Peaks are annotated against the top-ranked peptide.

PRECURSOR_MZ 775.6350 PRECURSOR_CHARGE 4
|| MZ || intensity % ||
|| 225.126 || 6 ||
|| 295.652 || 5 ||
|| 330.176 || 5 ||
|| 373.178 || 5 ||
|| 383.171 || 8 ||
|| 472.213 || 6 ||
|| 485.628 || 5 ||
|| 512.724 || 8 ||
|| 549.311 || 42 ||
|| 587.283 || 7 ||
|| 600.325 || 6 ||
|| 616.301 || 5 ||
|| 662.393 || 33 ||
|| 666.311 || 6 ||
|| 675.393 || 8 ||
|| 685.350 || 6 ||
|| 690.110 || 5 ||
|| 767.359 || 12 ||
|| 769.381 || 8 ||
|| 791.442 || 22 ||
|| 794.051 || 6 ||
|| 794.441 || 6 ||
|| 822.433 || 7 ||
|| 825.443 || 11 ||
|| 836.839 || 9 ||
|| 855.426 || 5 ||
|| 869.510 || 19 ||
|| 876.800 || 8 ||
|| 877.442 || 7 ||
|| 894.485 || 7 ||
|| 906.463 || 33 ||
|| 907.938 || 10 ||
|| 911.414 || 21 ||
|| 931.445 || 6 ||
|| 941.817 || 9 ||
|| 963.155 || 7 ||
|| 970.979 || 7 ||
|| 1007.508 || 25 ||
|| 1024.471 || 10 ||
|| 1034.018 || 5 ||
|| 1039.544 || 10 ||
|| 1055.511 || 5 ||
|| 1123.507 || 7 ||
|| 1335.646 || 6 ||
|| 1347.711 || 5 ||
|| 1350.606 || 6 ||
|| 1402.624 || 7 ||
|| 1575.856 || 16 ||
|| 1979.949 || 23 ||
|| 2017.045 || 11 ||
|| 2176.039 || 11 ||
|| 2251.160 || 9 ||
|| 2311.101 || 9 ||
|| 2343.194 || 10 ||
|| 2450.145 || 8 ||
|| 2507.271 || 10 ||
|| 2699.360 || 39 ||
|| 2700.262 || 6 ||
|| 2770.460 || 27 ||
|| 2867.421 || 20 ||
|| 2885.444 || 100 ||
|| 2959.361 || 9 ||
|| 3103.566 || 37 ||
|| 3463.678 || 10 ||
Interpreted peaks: 549.311 (y4); 662.393 (y5); 791.442 (y6); 906.463 (y7); 1007.508 (y8); 822.433 (y21^3+); 876.800 (y22^3+); 2699.360 (y23); 2770.460 (y24); 2885.444 (y25); 472.213 (b5); 512.724 (b9^2+); 1123.507 (b10); 1979.949 (b18); 2867.421 (y25-H2O); 931.445 (b17-NH3^2+); 2176.039 (b20-H2O)
Assignment: DVDAAYM[Oxidation]NKVELQAKADTLTDEINFLR (0.99)
Mods: oxidation on M7
Theoretical neutral mass: 3098.5230 Da
Precursor mass error: -3.9 ppm
Explained intensity: 51%
Bonds covered: 13 of 26
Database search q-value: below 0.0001
Residues the ladder does not order: D1-V2, M7-K9, E11-T18, N24-R27

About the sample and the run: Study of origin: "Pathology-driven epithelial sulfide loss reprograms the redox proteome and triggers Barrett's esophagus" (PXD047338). The analysed material came from Homo sapiens. Sample conditions: material: esophageal biopsy. The digesting enzyme was trypsin. Measured on timsTOF Pro 2.